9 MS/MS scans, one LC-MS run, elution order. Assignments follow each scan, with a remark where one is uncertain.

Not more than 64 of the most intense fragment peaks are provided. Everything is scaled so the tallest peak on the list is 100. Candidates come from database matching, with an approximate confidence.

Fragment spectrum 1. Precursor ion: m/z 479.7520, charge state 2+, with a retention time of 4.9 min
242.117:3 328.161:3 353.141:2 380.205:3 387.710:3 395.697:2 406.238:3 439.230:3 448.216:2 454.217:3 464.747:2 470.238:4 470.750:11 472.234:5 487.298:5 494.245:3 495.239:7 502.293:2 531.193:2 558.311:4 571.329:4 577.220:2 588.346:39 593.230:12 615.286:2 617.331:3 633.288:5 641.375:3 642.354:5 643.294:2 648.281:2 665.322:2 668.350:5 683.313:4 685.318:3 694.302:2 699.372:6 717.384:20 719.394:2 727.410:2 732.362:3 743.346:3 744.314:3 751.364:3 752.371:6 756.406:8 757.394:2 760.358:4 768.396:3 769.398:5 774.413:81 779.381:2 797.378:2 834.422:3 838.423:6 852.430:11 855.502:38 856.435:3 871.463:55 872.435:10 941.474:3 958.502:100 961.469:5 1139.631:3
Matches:
1. SPGETSKPR	secure, 99%
Peak labels: b3 at 242.117, b4-H2O at 353.141, y7²⁺ at 387.710, p-H2O²⁺ at 470.750, y4 at 487.298, y5-NH3 at 571.329, y5 at 588.346, y6-H2O at 699.372, y6 at 717.384, y7-H2O at 756.406, y7-NH3 at 757.394, y7 at 774.413, y8 at 871.463

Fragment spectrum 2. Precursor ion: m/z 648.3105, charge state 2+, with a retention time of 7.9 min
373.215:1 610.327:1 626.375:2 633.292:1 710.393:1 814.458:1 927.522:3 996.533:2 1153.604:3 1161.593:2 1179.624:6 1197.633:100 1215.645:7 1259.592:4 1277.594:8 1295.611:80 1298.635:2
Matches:
1. S[Phospho]NSLSTPRPTR	uncertain, 60%
2. SNS[Phospho]LSTPRPTR	outside chance, 25%
These differ only in where the modification sits.
Peak labels for the leading candidate: y3 at 373.215, y5 at 626.375, y6-NH3 at 710.393, y7 at 814.458, y8 at 927.522, p at 1295.611

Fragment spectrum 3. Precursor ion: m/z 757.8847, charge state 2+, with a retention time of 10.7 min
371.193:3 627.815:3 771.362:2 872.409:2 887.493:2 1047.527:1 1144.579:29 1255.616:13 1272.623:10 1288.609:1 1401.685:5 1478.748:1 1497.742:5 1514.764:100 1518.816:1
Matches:
1. LEQPC[Carbamidomethyl]EGSLTRPK	probable, 90%
Peak labels: b3 at 371.193, y11-H2O²⁺ at 627.815, y8 at 887.493, y9 at 1047.527, y10 at 1144.579, y11-NH3 at 1255.616, y12 at 1401.685, p at 1514.764

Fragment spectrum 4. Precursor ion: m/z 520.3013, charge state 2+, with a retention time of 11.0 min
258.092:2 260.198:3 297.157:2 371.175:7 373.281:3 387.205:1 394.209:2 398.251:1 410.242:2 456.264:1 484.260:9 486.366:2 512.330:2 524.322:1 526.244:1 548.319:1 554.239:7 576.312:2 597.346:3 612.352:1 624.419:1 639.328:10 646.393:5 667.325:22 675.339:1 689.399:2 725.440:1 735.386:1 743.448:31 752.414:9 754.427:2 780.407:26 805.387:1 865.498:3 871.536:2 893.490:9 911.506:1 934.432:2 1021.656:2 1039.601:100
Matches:
1. [Glu->pyro-Glu]-EGKPC[Carbamidomethyl]IIIK	favoured, 70%
2. something unlisted	outside chance, 30%
Peak labels: int PC[Carbamidomethyl] at 258.092, y2 at 260.198, b3 at 297.157, int PC[Carbamidomethyl]I at 371.175, y3 at 373.281, int C[Carbamidomethyl]II at 387.205, b4 at 394.209, int PC[Carbamidomethyl]II at 484.260, y4 at 486.366, a5 at 526.244, b5 at 554.239, int PC[Carbamidomethyl]III at 597.346, a6 at 639.328, y5 at 646.393, b6 at 667.325, y6 at 743.448, a7 at 752.414, b7 at 780.407, a8 at 865.498, y7 at 871.536, b8 at 893.490, p at 1039.601

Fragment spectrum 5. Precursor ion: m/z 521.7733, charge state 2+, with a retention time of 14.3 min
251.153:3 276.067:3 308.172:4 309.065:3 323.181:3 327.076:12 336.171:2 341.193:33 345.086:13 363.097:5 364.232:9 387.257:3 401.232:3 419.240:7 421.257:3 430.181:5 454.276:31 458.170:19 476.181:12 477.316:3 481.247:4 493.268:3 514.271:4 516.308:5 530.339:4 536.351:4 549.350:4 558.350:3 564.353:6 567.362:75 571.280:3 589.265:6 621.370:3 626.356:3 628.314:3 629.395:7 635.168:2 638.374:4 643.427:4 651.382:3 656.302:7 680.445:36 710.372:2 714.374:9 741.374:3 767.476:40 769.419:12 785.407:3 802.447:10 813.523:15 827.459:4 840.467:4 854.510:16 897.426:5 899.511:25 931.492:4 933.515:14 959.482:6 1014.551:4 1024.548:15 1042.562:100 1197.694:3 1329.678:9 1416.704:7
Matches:
1. [Formyl]-C[Carbamidomethyl]SSILLHGK	probable, 90%
Peak labels: b2 at 276.067, int LHG at 308.172, y3-H2O at 323.181, y3 at 341.193, b3-H2O at 345.086, b3 at 363.097, int LLH at 364.232, int LLHG at 421.257, y4 at 454.276, b4-H2O at 458.170, b4 at 476.181, int ILLH at 477.316, y5 at 567.362, b5 at 589.265, y6 at 680.445, y7 at 767.476, y8 at 854.510

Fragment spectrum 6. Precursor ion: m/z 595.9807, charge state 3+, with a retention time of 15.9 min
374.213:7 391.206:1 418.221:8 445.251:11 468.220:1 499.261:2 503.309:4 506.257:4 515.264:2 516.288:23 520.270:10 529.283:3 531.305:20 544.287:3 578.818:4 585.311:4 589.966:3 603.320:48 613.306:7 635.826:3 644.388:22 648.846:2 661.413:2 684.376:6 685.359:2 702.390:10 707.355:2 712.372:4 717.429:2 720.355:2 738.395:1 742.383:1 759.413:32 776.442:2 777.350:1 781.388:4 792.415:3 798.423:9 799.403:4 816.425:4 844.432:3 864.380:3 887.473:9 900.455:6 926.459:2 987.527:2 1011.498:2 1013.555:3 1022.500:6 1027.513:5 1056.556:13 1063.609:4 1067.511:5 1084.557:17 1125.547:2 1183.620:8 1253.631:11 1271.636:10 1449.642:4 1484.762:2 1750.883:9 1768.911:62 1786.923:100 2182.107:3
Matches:
1. RNFILDQT[Dehydrated]NVSAAAQR	probable, 90%
Peak labels: y3 at 374.213, b3 at 418.221, y4 at 445.251, y5-NH3 at 499.261, a4 at 503.309, y5 at 516.288, b4 at 531.305, y6-H2O at 585.311, y6 at 603.320, b11²⁺ at 635.826, b5 at 644.388, y7-H2O at 684.376, y7-NH3 at 685.359, y7 at 702.390, b14²⁺ at 742.383, b6 at 759.413, y8-H2O at 798.423, y8-NH3 at 799.403, y8 at 816.425, b7 at 887.473, y10 at 1027.513, a9 at 1056.556, b9-NH3 at 1067.511, b9 at 1084.557, b10 at 1183.620, b11-NH3 at 1253.631

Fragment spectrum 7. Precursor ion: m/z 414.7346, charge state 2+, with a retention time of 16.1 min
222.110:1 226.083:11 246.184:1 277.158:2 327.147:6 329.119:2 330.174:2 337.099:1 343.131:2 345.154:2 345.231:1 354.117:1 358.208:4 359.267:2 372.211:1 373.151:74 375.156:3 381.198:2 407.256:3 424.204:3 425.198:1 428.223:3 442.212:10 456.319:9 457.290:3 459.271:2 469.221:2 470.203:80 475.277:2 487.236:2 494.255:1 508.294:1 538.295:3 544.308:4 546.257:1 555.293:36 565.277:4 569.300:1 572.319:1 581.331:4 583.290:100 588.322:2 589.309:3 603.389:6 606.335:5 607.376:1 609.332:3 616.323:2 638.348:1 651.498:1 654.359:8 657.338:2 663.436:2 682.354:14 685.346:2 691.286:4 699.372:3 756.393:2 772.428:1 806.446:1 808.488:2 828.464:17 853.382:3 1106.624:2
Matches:
1. QD[Dehydrated]FPLVK	favoured, 80%
2. something unlisted	outside chance, 20%
Peak labels: b2 at 226.083, y2 at 246.184, a3 at 345.154, y3 at 359.267, b3 at 373.151, a4 at 442.212, y4 at 456.319, b4 at 470.203, a5 at 555.293, b5-H2O at 565.277, b5 at 583.290, y5 at 603.389, a6 at 654.359, b6 at 682.354, p at 828.464

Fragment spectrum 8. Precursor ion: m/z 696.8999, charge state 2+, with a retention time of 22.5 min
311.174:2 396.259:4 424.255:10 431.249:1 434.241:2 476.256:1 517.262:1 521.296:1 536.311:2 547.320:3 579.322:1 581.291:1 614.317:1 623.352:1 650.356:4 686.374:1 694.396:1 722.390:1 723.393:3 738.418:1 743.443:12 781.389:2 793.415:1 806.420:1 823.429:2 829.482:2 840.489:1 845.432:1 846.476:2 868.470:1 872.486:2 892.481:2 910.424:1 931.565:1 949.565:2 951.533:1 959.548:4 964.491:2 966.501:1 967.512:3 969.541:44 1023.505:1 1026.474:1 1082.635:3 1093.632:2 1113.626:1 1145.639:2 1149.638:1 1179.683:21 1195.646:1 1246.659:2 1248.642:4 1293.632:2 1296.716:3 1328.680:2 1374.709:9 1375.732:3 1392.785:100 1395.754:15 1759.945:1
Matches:
1. [Formyl]-GKPLPEPVLWTK	favoured, 80%
2. something unlisted	outside chance, 20%
Peak labels: b3 at 311.174, a4 at 396.259, b4 at 424.255, y3 at 434.241, int PEPVL at 536.311, y4 at 547.320, b6 at 650.356, int PEPVLW at 722.390, y6 at 743.443, b8 at 846.476, y7 at 872.486, a9 at 931.565, y8-H2O at 951.533, b9 at 959.548, y8 at 969.541, y9 at 1082.635, b10 at 1145.639, y10 at 1179.683, b11 at 1246.659, p at 1392.785

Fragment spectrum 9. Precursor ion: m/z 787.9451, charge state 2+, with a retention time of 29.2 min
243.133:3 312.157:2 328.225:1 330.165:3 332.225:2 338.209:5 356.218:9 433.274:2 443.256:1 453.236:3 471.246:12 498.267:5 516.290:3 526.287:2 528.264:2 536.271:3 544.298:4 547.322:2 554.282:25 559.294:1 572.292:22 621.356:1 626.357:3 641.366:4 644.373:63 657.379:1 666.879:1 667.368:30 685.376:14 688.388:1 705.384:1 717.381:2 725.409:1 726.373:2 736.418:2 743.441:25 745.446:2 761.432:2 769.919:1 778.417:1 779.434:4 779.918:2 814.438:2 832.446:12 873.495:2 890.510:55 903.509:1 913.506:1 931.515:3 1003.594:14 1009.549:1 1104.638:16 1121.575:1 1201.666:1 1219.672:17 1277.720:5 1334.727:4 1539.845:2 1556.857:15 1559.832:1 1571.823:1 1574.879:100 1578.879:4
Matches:
1. [Formyl]-LTLDTIFVPNTGKK	probable, 85%
2. something unlisted	outside chance, 15%
Peak labels: b2 at 243.133, int TLD-H2O at 312.157, a3 at 328.225, int TLD at 330.165, b3-H2O at 338.209, b3 at 356.218, y4 at 433.274, b4-H2O at 453.236, b4 at 471.246, int PNTGK at 498.267, a5 at 544.298, y5 at 547.322, b5-H2O at 554.282, b5 at 572.292, y6-H2O at 626.357, y6 at 644.373, a6 at 657.379, y12²⁺ at 666.879, b6-H2O at 667.368, b6 at 685.376, y7 at 743.441, p-NH3²⁺ at 779.434, b7-H2O at 814.438, b7 at 832.446, y8 at 890.510, b8-H2O at 913.506, b8 at 931.515, y9 at 1003.594, y10 at 1104.638, y11-H2O at 1201.666, y11 at 1219.672, p at 1574.879

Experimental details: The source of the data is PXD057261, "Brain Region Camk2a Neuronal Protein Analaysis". This one is from Mus musculus. Experimental condition: extract: BONCAT-labelled protein enrichment (DBCO beads). Protease: trypsin. Analysis was carried out on timsTOF Pro.